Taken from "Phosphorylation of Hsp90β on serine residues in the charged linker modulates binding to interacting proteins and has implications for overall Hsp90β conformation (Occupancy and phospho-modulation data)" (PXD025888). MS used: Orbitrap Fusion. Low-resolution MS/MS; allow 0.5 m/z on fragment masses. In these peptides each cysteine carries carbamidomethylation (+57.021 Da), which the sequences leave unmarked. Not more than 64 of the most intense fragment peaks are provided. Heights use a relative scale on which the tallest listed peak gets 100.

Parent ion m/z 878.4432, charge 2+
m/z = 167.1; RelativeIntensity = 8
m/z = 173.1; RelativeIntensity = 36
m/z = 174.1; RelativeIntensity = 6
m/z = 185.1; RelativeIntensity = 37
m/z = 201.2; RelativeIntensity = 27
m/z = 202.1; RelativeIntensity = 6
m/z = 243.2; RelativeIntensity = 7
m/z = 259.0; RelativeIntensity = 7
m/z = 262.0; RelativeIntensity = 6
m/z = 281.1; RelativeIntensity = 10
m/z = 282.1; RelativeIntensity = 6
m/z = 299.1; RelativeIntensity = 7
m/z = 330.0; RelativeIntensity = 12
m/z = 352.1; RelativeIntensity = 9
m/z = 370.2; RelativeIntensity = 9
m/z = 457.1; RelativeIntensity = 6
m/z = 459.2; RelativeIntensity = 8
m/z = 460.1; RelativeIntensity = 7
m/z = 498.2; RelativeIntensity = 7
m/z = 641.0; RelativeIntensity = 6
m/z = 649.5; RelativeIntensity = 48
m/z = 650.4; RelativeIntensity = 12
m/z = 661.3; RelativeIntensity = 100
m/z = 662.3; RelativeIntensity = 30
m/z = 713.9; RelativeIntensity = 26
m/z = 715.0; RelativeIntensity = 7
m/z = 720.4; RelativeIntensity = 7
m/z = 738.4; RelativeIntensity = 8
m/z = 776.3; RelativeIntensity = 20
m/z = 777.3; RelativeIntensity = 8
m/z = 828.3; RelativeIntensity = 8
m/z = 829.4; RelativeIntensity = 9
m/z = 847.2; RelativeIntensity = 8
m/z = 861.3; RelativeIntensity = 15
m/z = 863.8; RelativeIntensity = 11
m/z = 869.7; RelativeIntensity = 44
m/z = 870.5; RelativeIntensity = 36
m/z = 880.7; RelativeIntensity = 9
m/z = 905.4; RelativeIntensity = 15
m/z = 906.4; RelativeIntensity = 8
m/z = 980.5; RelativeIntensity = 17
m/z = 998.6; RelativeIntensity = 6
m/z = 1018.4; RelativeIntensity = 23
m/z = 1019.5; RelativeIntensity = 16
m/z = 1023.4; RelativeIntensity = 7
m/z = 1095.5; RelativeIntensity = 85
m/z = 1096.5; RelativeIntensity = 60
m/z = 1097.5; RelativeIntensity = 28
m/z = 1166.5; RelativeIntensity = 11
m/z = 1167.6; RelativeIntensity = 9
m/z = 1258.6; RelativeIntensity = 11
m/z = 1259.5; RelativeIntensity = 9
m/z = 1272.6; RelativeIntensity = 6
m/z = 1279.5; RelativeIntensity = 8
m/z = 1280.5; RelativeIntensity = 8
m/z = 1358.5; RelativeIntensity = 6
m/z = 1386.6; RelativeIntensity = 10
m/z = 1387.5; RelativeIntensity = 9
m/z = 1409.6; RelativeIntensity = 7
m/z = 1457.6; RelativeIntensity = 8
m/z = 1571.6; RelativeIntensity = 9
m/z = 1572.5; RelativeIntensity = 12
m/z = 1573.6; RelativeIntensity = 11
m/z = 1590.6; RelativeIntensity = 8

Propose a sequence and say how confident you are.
{"SLEELR(+10.01)LEDYQANR(+10.01)": "very strong"}

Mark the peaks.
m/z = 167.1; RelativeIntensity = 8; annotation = y1-H2O
m/z = 173.1; RelativeIntensity = 36; annotation = a2
m/z = 174.1; RelativeIntensity = 6; annotation = none
m/z = 185.1; RelativeIntensity = 37; annotation = y1
m/z = 201.2; RelativeIntensity = 27; annotation = b2
m/z = 202.1; RelativeIntensity = 6; annotation = none
m/z = 243.2; RelativeIntensity = 7; annotation = none
m/z = 259.0; RelativeIntensity = 7; annotation = none
m/z = 262.0; RelativeIntensity = 6; annotation = none
m/z = 281.1; RelativeIntensity = 10; annotation = y2-H2O
m/z = 282.1; RelativeIntensity = 6; annotation = none
m/z = 299.1; RelativeIntensity = 7; annotation = y2
m/z = 330.0; RelativeIntensity = 12; annotation = b3
m/z = 352.1; RelativeIntensity = 9; annotation = y3-H2O
m/z = 370.2; RelativeIntensity = 9; annotation = y3
m/z = 457.1; RelativeIntensity = 6; annotation = none
m/z = 459.2; RelativeIntensity = 8; annotation = b4
m/z = 460.1; RelativeIntensity = 7; annotation = none
m/z = 498.2; RelativeIntensity = 7; annotation = y4
m/z = 641.0; RelativeIntensity = 6; annotation = none
m/z = 649.5; RelativeIntensity = 48; annotation = y10²⁺
m/z = 650.4; RelativeIntensity = 12; annotation = none
m/z = 661.3; RelativeIntensity = 100; annotation = y5
m/z = 662.3; RelativeIntensity = 30; annotation = y5+i
m/z = 713.9; RelativeIntensity = 26; annotation = y11²⁺
m/z = 715.0; RelativeIntensity = 7; annotation = none
m/z = 720.4; RelativeIntensity = 7; annotation = b6-H2O
m/z = 738.4; RelativeIntensity = 8; annotation = b6
m/z = 776.3; RelativeIntensity = 20; annotation = y6
m/z = 777.3; RelativeIntensity = 8; annotation = y6+i
m/z = 828.3; RelativeIntensity = 8; annotation = none
m/z = 829.4; RelativeIntensity = 9; annotation = none
m/z = 847.2; RelativeIntensity = 8; annotation = none
m/z = 861.3; RelativeIntensity = 15; annotation = none
m/z = 863.8; RelativeIntensity = 11; annotation = none
m/z = 869.7; RelativeIntensity = 44; annotation = precursor-H2O²⁺
m/z = 870.5; RelativeIntensity = 36; annotation = none
m/z = 880.7; RelativeIntensity = 9; annotation = none
m/z = 905.4; RelativeIntensity = 15; annotation = y7
m/z = 906.4; RelativeIntensity = 8; annotation = y7+i
m/z = 980.5; RelativeIntensity = 17; annotation = b8
m/z = 998.6; RelativeIntensity = 6; annotation = none
m/z = 1018.4; RelativeIntensity = 23; annotation = y8
m/z = 1019.5; RelativeIntensity = 16; annotation = y8+i
m/z = 1023.4; RelativeIntensity = 7; annotation = none
m/z = 1095.5; RelativeIntensity = 85; annotation = b9
m/z = 1096.5; RelativeIntensity = 60; annotation = b9+i
m/z = 1097.5; RelativeIntensity = 28; annotation = none
m/z = 1166.5; RelativeIntensity = 11; annotation = y9-H2O
m/z = 1167.6; RelativeIntensity = 9; annotation = none
m/z = 1258.6; RelativeIntensity = 11; annotation = b10
m/z = 1259.5; RelativeIntensity = 9; annotation = b10+i
m/z = 1272.6; RelativeIntensity = 6; annotation = none
m/z = 1279.5; RelativeIntensity = 8; annotation = y10-H2O
m/z = 1280.5; RelativeIntensity = 8; annotation = none
m/z = 1358.5; RelativeIntensity = 6; annotation = none
m/z = 1386.6; RelativeIntensity = 10; annotation = b11
m/z = 1387.5; RelativeIntensity = 9; annotation = b11+i
m/z = 1409.6; RelativeIntensity = 7; annotation = y11-NH3
m/z = 1457.6; RelativeIntensity = 8; annotation = b12
m/z = 1571.6; RelativeIntensity = 9; annotation = b13
m/z = 1572.5; RelativeIntensity = 12; annotation = none
m/z = 1573.6; RelativeIntensity = 11; annotation = none
m/z = 1590.6; RelativeIntensity = 8; annotation = none